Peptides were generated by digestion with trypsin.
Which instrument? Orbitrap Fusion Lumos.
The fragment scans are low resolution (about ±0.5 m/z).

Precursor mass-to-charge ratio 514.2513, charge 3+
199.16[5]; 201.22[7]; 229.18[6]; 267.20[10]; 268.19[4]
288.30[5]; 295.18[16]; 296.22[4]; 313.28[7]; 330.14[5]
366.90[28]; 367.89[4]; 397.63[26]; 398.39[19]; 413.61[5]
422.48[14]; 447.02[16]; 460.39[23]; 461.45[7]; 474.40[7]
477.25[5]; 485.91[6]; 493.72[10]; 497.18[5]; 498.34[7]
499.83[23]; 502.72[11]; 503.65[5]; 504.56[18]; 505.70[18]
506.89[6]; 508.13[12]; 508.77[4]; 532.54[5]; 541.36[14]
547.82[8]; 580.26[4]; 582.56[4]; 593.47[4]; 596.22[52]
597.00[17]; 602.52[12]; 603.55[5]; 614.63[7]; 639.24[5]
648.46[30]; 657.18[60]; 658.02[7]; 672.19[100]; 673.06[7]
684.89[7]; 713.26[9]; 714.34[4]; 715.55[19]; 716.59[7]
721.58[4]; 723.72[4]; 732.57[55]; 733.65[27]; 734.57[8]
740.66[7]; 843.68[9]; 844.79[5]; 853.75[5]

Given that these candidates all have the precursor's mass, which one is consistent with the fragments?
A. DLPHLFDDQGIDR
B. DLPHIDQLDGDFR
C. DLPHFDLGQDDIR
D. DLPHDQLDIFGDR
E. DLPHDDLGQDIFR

A = DLPHLFDDQGIDR.

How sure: 0.90
Fragment assignments: 201.22 a2+, 229.18 b2+, 460.39 y4+, 461.45 y4+ isotope, 477.25 b8++, 541.36 b9++, 657.18 y11++, 713.26 y12++